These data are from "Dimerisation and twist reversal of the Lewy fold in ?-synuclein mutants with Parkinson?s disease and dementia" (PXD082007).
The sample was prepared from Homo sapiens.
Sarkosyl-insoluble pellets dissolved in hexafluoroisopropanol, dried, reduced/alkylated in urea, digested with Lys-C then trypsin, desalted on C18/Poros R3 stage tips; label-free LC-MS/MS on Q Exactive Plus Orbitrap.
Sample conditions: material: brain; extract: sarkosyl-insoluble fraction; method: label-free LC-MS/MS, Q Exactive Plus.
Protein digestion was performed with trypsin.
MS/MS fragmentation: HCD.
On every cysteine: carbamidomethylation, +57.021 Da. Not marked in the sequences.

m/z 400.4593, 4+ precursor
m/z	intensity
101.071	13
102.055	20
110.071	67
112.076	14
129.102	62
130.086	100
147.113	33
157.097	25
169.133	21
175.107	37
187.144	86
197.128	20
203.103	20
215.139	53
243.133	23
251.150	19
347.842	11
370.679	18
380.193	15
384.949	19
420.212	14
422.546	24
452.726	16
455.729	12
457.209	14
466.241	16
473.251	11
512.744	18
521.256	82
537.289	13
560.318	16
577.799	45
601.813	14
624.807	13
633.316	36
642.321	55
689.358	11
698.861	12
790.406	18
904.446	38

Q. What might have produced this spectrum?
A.
* TTLEIHNTEERQK (99%)

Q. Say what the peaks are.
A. y_1 at 147.11 | y_4 at 560.32 | y_5 at 689.36 | y_6 at 790.41 | y_7 at 904.45 | y_7^2+ at 452.73 | y_8^2+ at 521.26 | y_8^3+ at 347.84 | y_9^2+ at 577.80 | y_10^2+ at 642.32 | y_11^2+ at 698.86 | y_11^3+ at 466.24 | b_2 at 203.10 | b_8^2+ at 455.73 | y_1-H2O at 129.10 | y_1-NH3 at 130.09 | y_8-NH3^2+ at 512.74 | y_10-H2O^2+ at 633.32 | a_2 at 175.11 | internal TL-CO at 187.14 | internal TL-H2O at 197.13 | internal TL at 215.14 | internal LE at 243.13 | internal IH at 251.15 | internal EIH at 380.19 | imm. Q at 101.07 | imm. E at 102.06 | imm. H at 110.07

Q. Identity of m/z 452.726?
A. At m/z 452.726: y_7^2+, corresponding to the last 7 residues (NTEERQK), charge 2+.